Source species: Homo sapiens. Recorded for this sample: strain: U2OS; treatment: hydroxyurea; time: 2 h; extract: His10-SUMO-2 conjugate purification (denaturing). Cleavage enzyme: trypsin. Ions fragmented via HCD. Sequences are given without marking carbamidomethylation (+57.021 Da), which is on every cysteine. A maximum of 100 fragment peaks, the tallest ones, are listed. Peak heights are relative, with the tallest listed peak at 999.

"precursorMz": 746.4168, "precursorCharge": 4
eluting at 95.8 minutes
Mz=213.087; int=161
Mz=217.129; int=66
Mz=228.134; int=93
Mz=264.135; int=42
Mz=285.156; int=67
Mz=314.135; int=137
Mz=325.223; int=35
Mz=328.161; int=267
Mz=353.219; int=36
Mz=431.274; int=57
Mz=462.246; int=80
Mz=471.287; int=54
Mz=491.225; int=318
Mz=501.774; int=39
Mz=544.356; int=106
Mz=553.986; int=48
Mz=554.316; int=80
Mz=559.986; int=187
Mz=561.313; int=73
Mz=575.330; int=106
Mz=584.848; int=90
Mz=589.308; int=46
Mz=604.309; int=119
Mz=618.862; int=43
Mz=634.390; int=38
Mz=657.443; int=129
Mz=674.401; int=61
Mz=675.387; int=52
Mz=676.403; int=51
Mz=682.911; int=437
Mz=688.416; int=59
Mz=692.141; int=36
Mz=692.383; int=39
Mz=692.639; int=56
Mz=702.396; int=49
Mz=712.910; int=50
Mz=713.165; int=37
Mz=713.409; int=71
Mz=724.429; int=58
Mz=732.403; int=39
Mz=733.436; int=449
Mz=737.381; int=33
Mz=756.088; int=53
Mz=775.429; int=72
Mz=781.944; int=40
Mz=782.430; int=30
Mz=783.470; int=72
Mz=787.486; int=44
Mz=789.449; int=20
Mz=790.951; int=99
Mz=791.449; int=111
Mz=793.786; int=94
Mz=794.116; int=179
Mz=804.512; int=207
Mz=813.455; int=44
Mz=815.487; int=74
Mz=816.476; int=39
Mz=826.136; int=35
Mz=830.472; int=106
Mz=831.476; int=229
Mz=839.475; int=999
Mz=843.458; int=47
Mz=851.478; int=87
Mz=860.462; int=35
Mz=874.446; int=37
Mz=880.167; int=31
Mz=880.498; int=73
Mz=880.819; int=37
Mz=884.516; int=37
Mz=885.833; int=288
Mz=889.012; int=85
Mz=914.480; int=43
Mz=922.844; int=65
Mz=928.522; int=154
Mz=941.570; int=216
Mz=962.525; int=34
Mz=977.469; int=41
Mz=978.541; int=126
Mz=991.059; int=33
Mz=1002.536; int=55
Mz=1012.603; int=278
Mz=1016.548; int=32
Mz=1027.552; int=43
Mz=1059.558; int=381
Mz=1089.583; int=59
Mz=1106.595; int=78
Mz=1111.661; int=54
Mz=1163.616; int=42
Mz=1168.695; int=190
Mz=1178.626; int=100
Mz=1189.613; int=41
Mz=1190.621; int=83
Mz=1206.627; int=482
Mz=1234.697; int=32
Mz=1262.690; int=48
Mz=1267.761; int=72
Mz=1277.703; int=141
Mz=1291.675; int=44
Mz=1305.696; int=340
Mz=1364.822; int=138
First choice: (carb)-GVQYLIERGFVPDTPVGVAHFLLQRK
Est. probability: 99%
Other candidates: none in contention
Modifications: carbamylation on the N-terminus | Mass error: +4.7 ppm | Bonds covered: 21 of 25 | Protein match: IQ motif and SEC7 domain-containing protein 1 (IQSEC1, Q6DN90) | Location: 542-567 | Organism: Homo sapiens | Stretches of unproven order: G1-V2, E7-R8, Q24-K26
Assignments:
internal PD: 213.087
internal VQ: 228.134
internal PDT: 314.135
b3: 328.161
internal PVGV: 353.219
y3: 431.274
y7 2+: 471.287
b4: 491.225
b8 2+: 501.774
y4: 544.356
y15 3+: 559.986
internal PVGVAH: 561.313
y10 2+: 584.848
b5: 604.309
y11 2+: 634.390
y5: 657.443
y12-NH3 2+: 674.401
y12 2+: 682.911
y13-H2O 2+: 724.429
y13 2+: 733.436
y20 3+: 756.088
y14-H2O 2+: 781.944
y14-NH3 2+: 782.430
y6-NH3: 787.486
y14 2+: 790.951
y14 2+ M+1: 791.449
y21 3+: 793.786
y21 3+ M+1: 794.116
y6: 804.512
y15-H2O 2+: 830.472
y22 3+: 831.476
y15 2+: 839.475
y16-NH3 2+: 880.498
y23 3+: 885.833
y16 2+: 889.012
y24 3+: 928.522
y7: 941.570
y18 2+: 991.059
b8: 1002.536
y8: 1012.603
b9: 1059.558
y9: 1111.661
b21 2+: 1163.616
y10: 1168.695
a10: 1178.626
b10-NH3: 1189.613
b10: 1206.627
y11: 1267.761
a11: 1277.703
b11: 1305.696
y12: 1364.822